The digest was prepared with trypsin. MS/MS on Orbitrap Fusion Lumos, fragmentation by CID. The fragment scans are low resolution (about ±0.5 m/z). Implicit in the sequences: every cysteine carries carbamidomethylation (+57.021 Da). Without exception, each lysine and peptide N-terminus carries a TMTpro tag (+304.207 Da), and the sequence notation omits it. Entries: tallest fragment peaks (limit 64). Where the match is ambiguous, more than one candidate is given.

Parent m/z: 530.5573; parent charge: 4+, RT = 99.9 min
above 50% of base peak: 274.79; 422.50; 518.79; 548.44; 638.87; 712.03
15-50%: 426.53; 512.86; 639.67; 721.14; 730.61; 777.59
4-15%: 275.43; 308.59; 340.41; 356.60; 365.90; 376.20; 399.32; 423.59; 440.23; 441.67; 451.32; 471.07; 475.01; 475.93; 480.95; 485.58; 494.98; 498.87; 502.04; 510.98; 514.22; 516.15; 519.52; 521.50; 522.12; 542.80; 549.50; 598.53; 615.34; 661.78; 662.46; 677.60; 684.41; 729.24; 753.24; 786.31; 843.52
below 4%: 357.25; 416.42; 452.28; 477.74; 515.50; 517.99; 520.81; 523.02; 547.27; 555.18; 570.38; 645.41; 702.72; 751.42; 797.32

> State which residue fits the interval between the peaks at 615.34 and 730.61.
The peaks are 115.27 apart, matching aspartate (D) with residue mass 115.03.

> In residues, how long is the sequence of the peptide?
It has 15 residues.

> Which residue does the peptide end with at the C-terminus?
Lysine, i.e. K.

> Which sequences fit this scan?
GPGVDLPSVNLSMPK
Conf.: 0.99

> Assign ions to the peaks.
274.79	y2 2+
638.87	y9 2+
422.50	b6 2+
548.44	y2
712.03	b12-H2O 2+
777.59	b13-H2O 2+
730.61	b5
721.14	b12 2+
662.46	y3-NH3
843.52	b6
677.60	b11 2+
451.32	y1
365.90	b5 2+
549.50	y2 isotope
615.34	b4
452.28	y1 isotope